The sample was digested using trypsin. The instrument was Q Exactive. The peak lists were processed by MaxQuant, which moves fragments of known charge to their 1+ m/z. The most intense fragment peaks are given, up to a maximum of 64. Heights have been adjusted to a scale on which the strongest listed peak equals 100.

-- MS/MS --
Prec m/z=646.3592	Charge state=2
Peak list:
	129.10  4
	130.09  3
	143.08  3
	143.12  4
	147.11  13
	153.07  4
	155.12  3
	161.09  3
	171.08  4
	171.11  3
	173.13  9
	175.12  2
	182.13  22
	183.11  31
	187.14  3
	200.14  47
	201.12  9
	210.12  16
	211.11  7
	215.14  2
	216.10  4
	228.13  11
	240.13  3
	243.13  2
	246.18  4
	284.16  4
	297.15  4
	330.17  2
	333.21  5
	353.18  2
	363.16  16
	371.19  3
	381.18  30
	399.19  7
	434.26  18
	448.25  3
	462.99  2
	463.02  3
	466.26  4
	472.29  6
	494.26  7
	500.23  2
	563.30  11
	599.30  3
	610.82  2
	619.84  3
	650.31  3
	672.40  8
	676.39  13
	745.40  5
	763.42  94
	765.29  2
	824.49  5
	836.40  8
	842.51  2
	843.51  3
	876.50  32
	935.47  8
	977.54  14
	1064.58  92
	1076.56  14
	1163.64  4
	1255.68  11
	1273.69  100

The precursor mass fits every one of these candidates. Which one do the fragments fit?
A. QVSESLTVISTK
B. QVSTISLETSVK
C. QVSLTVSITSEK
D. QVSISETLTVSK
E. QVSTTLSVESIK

(B)
Matches among the b and y ions: 5 for A, 12 for B, 6 for C, 7 for D and 6 for E.

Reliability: 0.99
Fragment annotation: y1-H2O at 129.10, y1-NH3 at 130.09, y1 at 147.11, internal IS-CO at 173.13, internal IS-H2O at 183.11, internal TI-CO at 187.14, a2 at 200.14, internal IS at 201.12, b2-H2O at 210.12, b2-NH3 at 211.11, internal TI at 215.14, b2 at 228.13, internal LE at 243.13, y2 at 246.18, b3-H2O at 297.15, internal SLE at 330.17, y3 at 333.21, b4-NH3 at 399.19, y4 at 434.26, y5 at 563.30, b6-NH3 at 599.30, y6 at 676.39, y7-H2O at 745.40, y7 at 763.42, y8 at 876.50, y9 at 977.54, y10 at 1064.58, y11 at 1163.64